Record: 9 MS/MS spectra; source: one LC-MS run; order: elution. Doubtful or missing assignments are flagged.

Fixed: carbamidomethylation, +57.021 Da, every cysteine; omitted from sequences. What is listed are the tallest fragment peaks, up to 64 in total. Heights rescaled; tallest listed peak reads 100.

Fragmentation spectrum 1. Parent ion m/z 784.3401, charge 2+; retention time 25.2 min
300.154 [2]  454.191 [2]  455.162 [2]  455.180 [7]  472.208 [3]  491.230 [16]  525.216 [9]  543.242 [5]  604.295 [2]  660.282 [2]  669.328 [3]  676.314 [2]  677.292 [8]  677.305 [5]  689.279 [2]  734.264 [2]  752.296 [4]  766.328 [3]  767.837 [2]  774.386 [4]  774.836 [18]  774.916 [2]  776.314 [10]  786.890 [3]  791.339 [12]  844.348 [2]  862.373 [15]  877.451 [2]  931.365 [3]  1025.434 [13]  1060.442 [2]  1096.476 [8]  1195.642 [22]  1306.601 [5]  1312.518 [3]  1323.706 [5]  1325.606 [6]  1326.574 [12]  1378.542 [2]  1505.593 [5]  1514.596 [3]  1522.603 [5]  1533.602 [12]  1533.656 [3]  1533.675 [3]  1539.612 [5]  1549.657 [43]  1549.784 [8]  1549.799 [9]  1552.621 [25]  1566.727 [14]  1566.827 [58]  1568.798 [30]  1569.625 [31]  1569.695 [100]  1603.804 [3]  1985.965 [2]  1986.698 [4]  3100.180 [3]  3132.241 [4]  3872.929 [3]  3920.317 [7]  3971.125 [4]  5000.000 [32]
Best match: QIDDAYANGEPSCK
How sure: 0.90
Peak annotations: 491.23 [y4], 677.29 [y6 +GE], 791.34 [y7 +N], 862.37 [y8 +A], 1025.43 [y9 +Y], 1096.48 [y10 +A], 472.21 [b4], 543.24 [b5 +A], 454.19 [b4-H2O], 455.18 [b4-NH3], 689.28 [b6-NH3]

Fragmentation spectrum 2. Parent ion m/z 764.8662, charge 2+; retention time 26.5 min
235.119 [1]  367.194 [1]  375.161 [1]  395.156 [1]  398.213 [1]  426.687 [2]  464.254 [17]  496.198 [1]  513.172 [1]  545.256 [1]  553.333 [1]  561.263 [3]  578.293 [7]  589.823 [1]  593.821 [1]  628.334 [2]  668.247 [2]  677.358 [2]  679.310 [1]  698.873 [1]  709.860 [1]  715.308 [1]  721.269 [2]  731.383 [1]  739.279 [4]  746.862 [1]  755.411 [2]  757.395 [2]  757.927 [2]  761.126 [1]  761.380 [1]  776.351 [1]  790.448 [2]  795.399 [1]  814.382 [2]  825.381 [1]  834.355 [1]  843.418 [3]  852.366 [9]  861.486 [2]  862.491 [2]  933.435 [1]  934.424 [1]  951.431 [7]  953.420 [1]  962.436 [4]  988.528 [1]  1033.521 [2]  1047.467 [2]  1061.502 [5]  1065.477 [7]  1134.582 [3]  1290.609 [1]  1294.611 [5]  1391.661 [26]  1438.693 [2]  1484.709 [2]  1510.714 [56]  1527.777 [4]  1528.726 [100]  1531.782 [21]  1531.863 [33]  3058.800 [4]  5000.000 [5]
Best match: HPCVGDAITNPYGK
How sure: 0.90
Peak annotations: 367.19 [y3 +YGK], 464.25 [y4 +P], 578.29 [y5 +N], 1134.58 [y11], 1294.61 [y12 +C], 1391.66 [y13 +P], 235.12 [b2 +HP], 951.43 [b9], 1065.48 [b10 +N], 561.26 [y5-NH3], 933.44 [b9-H2O], 1047.47 [b10-H2O], 1528.73 [precursor]

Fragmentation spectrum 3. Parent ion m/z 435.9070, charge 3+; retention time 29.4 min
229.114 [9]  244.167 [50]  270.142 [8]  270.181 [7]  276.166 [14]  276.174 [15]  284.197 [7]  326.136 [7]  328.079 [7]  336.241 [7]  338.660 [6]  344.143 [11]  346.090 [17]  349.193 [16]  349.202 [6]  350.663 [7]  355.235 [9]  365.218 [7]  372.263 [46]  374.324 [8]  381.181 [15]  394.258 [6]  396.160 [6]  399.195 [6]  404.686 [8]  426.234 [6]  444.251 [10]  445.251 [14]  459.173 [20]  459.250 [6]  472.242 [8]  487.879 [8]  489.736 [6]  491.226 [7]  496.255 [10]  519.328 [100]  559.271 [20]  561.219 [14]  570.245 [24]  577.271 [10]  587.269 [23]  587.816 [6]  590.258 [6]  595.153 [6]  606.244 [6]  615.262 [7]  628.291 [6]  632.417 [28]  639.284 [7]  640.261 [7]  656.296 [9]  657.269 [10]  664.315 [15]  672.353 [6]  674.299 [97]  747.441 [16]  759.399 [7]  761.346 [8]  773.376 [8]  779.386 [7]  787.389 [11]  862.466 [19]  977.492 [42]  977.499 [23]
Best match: SKLDDDLFKPK
How sure: 0.99
Peak annotations: 244.17 [y2 +PK], 372.26 [y3 +K], 519.33 [y4 +F], 632.42 [y5 +L], 747.44 [y6 +D], 862.47 [y7 +D], 977.49 [y8 +D], 444.25 [b4], 559.27 [b5 +D], 674.30 [b6 +D], 787.39 [b7 +L], 355.24 [y3-NH3], 365.22 [y6-H2O^2], 426.23 [b4-H2O], 656.30 [b6-H2O], 657.27 [b6-NH3], 344.14 [LDD internal], 346.09 [DDD internal], 459.17 [LDDD internal], 472.24 [KLDD internal]

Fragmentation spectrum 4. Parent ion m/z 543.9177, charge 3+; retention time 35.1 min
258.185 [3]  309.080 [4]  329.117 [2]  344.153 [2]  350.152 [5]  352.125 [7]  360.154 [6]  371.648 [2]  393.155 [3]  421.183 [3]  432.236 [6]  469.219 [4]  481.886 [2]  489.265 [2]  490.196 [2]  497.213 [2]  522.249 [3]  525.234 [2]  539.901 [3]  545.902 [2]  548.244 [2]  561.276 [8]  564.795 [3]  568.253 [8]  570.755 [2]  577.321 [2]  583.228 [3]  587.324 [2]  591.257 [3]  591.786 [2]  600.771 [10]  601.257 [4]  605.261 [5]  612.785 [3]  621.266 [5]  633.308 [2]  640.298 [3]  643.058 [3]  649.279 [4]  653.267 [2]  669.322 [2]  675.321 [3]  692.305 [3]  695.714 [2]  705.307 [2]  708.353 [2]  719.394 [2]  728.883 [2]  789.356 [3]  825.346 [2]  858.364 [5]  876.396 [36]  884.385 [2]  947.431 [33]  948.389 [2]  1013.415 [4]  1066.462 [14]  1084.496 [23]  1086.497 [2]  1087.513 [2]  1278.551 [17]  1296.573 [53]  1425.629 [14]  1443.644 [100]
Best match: SVFPDHASNNEWAR
How sure: 0.99
Peak annotations: 432.24 [y3 +WAR], 561.28 [y4 +E], 675.32 [y5 +N], 789.36 [y6 +N], 876.40 [y7 +S], 947.43 [y8 +A], 1084.50 [y9 +H], 1296.57 [y11 +PD], 1443.64 [y12 +F], 481.89 [y12^3], 1278.55 [y11-H2O], 1425.63 [y12-H2O], 469.22 [b9-H2O^2], 360.15 [FPD internal], 421.18 [PDHA internal], 497.21 [FPDH internal]

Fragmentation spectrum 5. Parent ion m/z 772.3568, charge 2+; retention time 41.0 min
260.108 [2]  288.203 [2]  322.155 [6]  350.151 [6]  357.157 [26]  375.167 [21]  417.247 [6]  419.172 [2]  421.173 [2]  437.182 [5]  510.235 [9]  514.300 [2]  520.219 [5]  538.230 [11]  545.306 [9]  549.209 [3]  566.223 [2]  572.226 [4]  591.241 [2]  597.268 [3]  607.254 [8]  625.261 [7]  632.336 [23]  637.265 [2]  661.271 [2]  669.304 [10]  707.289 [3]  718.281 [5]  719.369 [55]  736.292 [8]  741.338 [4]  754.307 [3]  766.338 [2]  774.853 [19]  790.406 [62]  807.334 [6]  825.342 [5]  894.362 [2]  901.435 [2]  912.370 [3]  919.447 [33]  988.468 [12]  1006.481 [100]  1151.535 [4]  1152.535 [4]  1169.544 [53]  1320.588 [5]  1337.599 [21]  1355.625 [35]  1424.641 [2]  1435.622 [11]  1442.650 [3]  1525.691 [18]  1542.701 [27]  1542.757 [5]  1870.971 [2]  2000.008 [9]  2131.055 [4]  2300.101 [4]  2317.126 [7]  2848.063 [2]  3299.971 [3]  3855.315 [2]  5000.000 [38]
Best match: TSWYSEASSQEIR
How sure: 0.99
Peak annotations: 288.20 [y2 +IR], 417.25 [y3 +E], 545.31 [y4 +Q], 632.34 [y5 +S], 719.37 [y6 +S], 790.41 [y7 +A], 919.45 [y8 +E], 1006.48 [y9 +S], 1169.54 [y10 +Y], 1355.63 [y11 +W], 1442.65 [y12 +S], 375.17 [b3 +TSW], 538.23 [b4 +Y], 625.26 [b5 +S], 754.31 [b6 +E], 825.34 [b7 +A], 912.37 [b8 +S], 901.44 [y8-H2O], 988.47 [y9-H2O], 1151.54 [y10-H2O], 669.30 [y11-H2O^2], 1424.64 [y12-H2O], 357.16 [b3-H2O], 520.22 [b4-H2O], 607.25 [b5-H2O], 736.29 [b6-H2O], 807.33 [b7-H2O], 894.36 [b8-H2O], 510.24 [a4], 597.27 [a5], 322.16 [WY-CO internal], 350.15 [WY internal], 419.17 [SWY-H2O internal], 437.18 [SWY internal], 566.22 [WYSE internal], 1152.54 [y10-H2O iso1]

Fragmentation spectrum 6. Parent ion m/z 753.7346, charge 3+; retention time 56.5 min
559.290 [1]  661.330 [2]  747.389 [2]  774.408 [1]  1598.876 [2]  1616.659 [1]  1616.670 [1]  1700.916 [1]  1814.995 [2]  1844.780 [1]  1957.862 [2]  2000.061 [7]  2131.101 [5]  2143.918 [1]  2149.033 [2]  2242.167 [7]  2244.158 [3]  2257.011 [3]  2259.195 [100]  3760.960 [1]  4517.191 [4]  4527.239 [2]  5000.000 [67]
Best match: KMADINERPVIFALSNPTSR
How sure: 0.45
Other contenders: KMADLNERPVIFALSNPTSR, 0.45
The I/L forms fit the peaks equally well.
Peak annotations, taking the likeliest candidate: 661.33 [y6], 774.41 [y7 +L], 1700.92 [y15], 2000.06 [y18 +ADI], 2131.10 [y19 +M], 559.29 [b5], 1598.88 [b14], 2259.20 [precursor]

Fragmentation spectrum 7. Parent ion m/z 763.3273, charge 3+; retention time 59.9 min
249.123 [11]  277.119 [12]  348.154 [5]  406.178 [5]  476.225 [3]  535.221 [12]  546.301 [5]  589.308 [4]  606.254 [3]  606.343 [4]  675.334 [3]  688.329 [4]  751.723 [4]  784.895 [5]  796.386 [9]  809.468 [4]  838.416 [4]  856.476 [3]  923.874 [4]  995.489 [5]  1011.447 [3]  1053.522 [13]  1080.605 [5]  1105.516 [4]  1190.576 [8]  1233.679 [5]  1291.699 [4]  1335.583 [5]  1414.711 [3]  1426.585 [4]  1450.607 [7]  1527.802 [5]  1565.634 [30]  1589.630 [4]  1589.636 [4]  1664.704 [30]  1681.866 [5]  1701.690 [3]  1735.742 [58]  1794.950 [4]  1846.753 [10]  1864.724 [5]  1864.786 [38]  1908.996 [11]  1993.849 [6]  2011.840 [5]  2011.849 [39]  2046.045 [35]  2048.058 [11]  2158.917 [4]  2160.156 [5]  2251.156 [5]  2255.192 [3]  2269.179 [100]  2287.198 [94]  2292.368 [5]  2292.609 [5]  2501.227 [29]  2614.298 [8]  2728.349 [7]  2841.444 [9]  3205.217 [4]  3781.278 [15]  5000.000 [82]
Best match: EFFEAVDDACHEYEHVYK
How sure: 0.99
Peak annotations: 546.30 [y4], 838.42 [y6 +YE], 1335.58 [y10], 1450.61 [y11 +D], 1565.63 [y12 +D], 1664.70 [y13 +V], 1735.74 [y14 +A], 1864.79 [y15 +E], 2011.85 [y16 +F], 2158.92 [y17 +F], 277.12 [b2 +EF], 1993.85 [y16-H2O], 406.18 [b3-H2O], 535.22 [b4-H2O], 606.25 [b5-H2O], 249.12 [a2], 348.15 [FEA internal]

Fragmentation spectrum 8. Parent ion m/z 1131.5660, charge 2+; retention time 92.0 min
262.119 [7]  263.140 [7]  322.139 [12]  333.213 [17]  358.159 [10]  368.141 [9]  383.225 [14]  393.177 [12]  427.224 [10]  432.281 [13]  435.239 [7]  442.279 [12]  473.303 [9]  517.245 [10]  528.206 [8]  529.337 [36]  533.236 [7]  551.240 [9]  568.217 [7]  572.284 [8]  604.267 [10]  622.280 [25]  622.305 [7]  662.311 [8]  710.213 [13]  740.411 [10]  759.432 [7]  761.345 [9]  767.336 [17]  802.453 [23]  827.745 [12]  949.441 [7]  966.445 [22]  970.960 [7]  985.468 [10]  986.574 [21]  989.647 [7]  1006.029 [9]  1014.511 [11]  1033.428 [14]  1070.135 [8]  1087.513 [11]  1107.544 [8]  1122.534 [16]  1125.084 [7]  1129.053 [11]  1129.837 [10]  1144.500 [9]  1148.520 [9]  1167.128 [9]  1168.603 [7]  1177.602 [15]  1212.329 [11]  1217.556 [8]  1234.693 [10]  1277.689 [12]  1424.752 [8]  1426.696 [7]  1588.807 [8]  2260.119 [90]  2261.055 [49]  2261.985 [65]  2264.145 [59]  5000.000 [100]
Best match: SFSQTAYSIYQALCLPVSVK
How sure: 0.90
Peak annotations: 333.21 [y3 +SVK], 432.28 [y4 +V], 529.34 [y5 +P], 802.45 [y7 +CL], 986.57 [y9 +AL], 1277.69 [y11 +YQ], 1014.51 [y18^2], 322.14 [b3 +SFS], 551.24 [b5 +QT], 622.28 [b6 +A], 985.47 [b9 +YSI], 1148.52 [b10 +Y], 1006.03 [y18-NH3^2], 533.24 [b5-H2O], 604.27 [b6-H2O], 767.34 [b7-H2O], 383.23 [PVSV internal]

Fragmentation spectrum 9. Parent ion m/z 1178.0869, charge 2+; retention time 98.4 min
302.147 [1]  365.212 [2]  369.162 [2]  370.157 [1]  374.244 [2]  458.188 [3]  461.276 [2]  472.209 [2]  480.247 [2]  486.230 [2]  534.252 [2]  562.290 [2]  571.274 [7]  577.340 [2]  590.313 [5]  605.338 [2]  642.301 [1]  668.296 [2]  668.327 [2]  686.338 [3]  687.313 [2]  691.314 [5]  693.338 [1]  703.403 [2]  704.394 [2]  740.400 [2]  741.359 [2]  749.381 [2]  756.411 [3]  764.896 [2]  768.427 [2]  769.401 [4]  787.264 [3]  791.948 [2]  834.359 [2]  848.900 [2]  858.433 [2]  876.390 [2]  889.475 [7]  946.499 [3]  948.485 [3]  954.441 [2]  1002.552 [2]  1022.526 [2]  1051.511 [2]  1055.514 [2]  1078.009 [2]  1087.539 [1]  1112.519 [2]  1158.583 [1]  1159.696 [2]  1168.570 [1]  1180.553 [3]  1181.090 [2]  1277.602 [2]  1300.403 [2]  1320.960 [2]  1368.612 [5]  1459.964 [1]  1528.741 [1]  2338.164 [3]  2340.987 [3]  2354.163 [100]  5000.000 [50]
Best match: LDDGAVNPWDAAQIWIESINK
How sure: 0.90
Peak annotations: 374.24 [y3 +INK], 461.28 [y4 +S], 590.31 [y5 +E], 703.40 [y6 +I], 889.48 [y7 +W], 1002.55 [y8 +I], 472.21 [b5], 571.27 [b6 +V], 1055.51 [y19-NH3^2], 1112.52 [y20-H2O^2], 668.30 [b7-NH3]

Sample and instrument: Source species: Adineta vaga. Sample conditions: material: whole animal soluble protein extract. Proteins were cut into peptides with trypsin. The instrument in this experiment was timsTOF Pro.